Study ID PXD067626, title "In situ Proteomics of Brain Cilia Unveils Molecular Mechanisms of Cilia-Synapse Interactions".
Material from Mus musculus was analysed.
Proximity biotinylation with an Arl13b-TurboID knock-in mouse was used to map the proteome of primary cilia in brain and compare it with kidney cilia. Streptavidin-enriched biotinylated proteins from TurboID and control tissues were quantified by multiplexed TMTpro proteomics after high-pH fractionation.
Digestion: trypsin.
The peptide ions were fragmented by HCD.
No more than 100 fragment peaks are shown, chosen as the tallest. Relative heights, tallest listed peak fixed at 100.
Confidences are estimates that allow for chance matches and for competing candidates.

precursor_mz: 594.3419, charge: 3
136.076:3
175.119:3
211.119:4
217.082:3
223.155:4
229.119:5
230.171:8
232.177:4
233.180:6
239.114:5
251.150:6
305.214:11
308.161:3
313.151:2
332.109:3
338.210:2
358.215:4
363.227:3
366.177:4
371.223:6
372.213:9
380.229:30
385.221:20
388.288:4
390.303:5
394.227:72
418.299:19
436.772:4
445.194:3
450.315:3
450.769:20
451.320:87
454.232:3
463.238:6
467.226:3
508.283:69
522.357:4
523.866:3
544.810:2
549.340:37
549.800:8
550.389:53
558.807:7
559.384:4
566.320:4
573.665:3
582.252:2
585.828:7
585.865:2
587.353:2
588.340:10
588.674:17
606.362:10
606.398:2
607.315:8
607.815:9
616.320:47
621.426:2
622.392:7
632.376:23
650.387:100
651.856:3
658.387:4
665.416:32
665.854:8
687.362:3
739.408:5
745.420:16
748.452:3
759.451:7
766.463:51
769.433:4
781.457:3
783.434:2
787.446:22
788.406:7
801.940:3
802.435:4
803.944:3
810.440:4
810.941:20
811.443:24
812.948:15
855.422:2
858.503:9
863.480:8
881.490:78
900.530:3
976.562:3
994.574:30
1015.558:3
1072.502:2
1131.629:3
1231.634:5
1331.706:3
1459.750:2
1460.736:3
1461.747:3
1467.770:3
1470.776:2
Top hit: [TMTpro]-LMTHLDTDVK[TMTpro] (prob. 99%)
Formula: C66[13C]14H135N15[15N]4O23S
Calculated monoisotopic mass: 1780.0050 Da
Mass error: -0.6 ppm
Explained intensity: 76%
Backbone bonds with an ion: 9 of 9
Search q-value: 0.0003
Protein match: Chaperone Ric-8A (Ric8a, Q3TIR3)
Residues: 379-388
Species: Mus musculus
Residues the ladder does not order: none
Identified fragments: 211.119 -> int(TH-28), 217.082 -> int(DT), 223.155 -> int(HL-28), 229.119 -> int(LD), 239.114 -> int(TH), 251.150 -> int(HL), 305.214 -> whole tag, 332.109 -> int(DTD), 366.177 -> int(HLD), 385.221 -> b4-18^2+, 390.303 -> a1, 394.227 -> b4^2+, 418.299 -> b1, 445.194 -> int(LDTD), 450.769 -> b5^2+, 451.320 -> y1, 467.226 -> int(THLD), 508.283 -> b6^2+, 549.340 -> b2, 549.800 -> b7-18^2+, 550.389 -> y2, 558.807 -> b7^2+, 566.320 -> y7^2+, 588.340 -> precursor-18^3+, 588.674 -> precursor-18^3+ isotope, 607.315 -> b8-18^2+, 607.815 -> b8-18^2+ isotope, 616.320 -> b8^2+, 622.392 -> a3, 632.376 -> b3-18, 650.387 -> b3, 665.416 -> y3, 665.854 -> b9^2+, 748.452 -> y4-18, 759.451 -> a4, 766.463 -> y4, 769.433 -> b4-18, 787.446 -> b4, 863.480 -> y5-18, 881.490 -> y5, 900.530 -> b5, 976.562 -> y6-18, 994.574 -> y6, 1015.558 -> b6, 1131.629 -> y7, 1231.634 -> b8